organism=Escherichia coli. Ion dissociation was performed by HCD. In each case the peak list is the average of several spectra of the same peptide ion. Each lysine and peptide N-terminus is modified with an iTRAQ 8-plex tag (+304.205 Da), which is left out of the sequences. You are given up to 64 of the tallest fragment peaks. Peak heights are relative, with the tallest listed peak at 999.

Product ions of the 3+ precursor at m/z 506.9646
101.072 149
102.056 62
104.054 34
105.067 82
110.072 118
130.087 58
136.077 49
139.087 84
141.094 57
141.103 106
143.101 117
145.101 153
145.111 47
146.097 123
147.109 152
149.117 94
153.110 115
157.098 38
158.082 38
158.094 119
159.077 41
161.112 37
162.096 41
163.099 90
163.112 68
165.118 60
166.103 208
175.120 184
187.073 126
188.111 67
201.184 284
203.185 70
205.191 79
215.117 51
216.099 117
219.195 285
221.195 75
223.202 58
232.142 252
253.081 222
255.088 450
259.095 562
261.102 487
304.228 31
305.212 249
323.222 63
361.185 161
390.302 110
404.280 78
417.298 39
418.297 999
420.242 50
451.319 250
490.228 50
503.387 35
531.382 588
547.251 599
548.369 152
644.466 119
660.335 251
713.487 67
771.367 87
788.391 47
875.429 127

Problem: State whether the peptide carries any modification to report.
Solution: None.

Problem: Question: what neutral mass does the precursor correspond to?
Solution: Evaluating 3 × (m/z − 1.00728) gives 1517.872 Da.

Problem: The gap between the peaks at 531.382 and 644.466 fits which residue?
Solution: Delta = 113.084; match: leucine or isoleucine (L/I) (residue mass 113.084).

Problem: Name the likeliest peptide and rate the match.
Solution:
1. LILSQLGEEGR [almost certain]

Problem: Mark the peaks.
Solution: 101.072 is Q immonium, 102.056 is E immonium, 158.094 is y_1-NH3, 175.120 is y_1, 215.117 is y_2-NH3, 232.142 is y_2, 305.212 is cleaved tag, 361.185 is y_3, 390.302 is a_1, 418.297 is b_1, 490.228 is y_4, 503.387 is a_2, 531.382 is b_2, 547.251 is y_5, 644.466 is b_3, 660.335 is y_6, 713.487 is b_4-H2O, 771.367 is y_7-NH3, 788.391 is y_7, 875.429 is y_8

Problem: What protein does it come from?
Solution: Ribosomal RNA small subunit methyltransferase H (rsmH, P60390), residues 40 to 50.

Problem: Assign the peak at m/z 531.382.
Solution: The ion b_2 accounts for m/z 531.382: the first 2 residues (LI), charge 1+.

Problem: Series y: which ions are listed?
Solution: y1, y2, y3, y4, y5, y6, y7 and y8.

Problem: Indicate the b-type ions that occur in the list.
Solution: b1, b2 and b3.